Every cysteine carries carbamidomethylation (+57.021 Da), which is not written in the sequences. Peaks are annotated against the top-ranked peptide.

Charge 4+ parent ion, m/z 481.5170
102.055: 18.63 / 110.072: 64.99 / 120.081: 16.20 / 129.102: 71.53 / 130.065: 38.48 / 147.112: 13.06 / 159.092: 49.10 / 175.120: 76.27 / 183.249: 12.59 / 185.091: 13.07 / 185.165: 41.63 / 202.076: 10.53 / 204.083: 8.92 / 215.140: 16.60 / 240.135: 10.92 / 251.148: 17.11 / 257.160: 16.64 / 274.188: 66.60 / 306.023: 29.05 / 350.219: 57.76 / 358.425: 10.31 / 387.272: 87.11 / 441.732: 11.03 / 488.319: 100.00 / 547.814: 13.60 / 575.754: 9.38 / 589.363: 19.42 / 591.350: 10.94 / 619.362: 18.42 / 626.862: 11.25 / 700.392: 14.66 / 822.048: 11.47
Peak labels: y1+ (175.120), y2+ (274.188), y3+ (387.272), y4+ (488.319), y5+ (589.363), b3+ (350.219), y2-NH3+ (257.160), y6-H2O+ (700.392), a2+ (185.165), int TL (215.140), int HL (251.148), E immonium (102.055), H immonium (110.072), W immonium (159.092)
Peptide call: LVHLQKWDGQETTLVR [good]
Chemical formula: C86H139N25O25
Cleavages seen: 6 of 15
Species: Homo sapiens

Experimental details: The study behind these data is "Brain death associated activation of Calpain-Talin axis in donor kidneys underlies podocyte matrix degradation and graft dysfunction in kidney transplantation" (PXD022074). Source species: Homo sapiens. The sample: run type: fraction series; material: kidney cortex biopsy, pooled; fraction: gel slice 23. The digesting enzyme was trypsin. Instrument used: Q Exactive HF.